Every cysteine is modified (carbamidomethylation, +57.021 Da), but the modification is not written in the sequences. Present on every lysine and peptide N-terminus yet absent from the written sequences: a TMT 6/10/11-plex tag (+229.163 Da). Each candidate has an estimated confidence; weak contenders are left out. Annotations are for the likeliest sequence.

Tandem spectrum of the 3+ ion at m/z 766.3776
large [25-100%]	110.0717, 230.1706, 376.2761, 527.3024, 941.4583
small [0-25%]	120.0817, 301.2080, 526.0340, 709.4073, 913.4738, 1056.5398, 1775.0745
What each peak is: 376.2761: y1, 709.4073: y4, 301.2080: b1, 527.3024: b3, 941.4583: b7, 110.0717: immonium H, 120.0817: immonium F, 230.1706: whole tag
Match: APEPMGEHYFAEAFDK (probable, 90%)
Theoretical neutral mass: 2296.1240 Da; Mass error: -5.7 ppm; Backbone bonds with an ion: 5 of 15; Source protein: Calnexin (canx, F1QKS4); Position in protein: 70-85; Measured neutral mass: 2296.111 Da; Residues the ladder does not order: P2-E3, P4-E7, H8-E12, A13-D15

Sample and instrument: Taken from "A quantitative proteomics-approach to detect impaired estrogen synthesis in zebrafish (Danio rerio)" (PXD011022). Sample organism: Danio rerio. The protease here was trypsin. These spectra were measured on Q Exactive.